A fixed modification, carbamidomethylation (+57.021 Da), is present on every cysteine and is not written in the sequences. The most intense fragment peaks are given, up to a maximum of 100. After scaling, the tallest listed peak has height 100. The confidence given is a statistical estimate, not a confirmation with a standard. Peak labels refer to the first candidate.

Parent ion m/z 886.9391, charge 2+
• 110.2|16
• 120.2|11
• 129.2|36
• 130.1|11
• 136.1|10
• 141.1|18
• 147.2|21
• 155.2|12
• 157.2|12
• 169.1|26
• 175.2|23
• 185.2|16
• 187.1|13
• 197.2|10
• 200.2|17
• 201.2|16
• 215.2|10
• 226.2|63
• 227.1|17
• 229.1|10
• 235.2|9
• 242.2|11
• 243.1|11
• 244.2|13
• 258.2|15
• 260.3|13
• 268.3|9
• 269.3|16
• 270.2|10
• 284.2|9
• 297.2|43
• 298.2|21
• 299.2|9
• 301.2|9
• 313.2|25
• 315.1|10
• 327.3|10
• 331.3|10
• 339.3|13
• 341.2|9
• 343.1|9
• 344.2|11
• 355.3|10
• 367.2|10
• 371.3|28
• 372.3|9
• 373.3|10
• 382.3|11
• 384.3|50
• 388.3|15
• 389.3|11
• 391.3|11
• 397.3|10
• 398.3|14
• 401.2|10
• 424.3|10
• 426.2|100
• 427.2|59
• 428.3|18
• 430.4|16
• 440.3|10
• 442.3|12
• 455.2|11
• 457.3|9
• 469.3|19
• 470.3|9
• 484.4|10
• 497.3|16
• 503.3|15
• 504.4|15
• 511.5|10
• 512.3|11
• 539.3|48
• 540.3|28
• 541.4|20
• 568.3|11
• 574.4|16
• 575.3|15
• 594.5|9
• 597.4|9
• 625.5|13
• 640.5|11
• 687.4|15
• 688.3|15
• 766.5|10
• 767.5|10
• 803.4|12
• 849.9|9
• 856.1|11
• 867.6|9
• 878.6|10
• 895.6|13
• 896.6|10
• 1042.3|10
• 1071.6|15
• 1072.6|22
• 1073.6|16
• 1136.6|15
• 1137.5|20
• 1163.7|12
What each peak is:
mz,ion
147.2,y1 +K
260.3,y2 +I
388.3,y3 +Q
503.3,y4 +D
574.4,y5 +A
687.4,y6 +L
568.3,y10^2+
169.1,b2 +(+26)-AA
226.2,b3 +G
297.2,b4 +A
426.2,b5 +E
539.3,b6 +L
129.2,y1-H2O
242.2,y2-H2O
371.3,y3-NH3
141.1,a2
398.3,a5
372.3,y3-NH3 13C
Peptide: (+26)-AAGAELVGM(ox)EDLADQIK
P(correct): 90%
PTMs: an acetaldehyde adduct on the N-terminus and oxidation on M9 | Calculated mass: 1771.8662 Da | Precursor mass error: -1.4 ppm | Cleavages seen: 12 of 16

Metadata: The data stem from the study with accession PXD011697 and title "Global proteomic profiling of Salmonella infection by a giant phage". Experimental condition: organism: Salmonella enterica serovar Typhimurium; material: cells; medium: M9CA medium with glucose. Peptides were generated by digestion with trypsin. Note that the instrument was Orbitrap Fusion Lumos. Fragment tolerance: 0.5 m/z.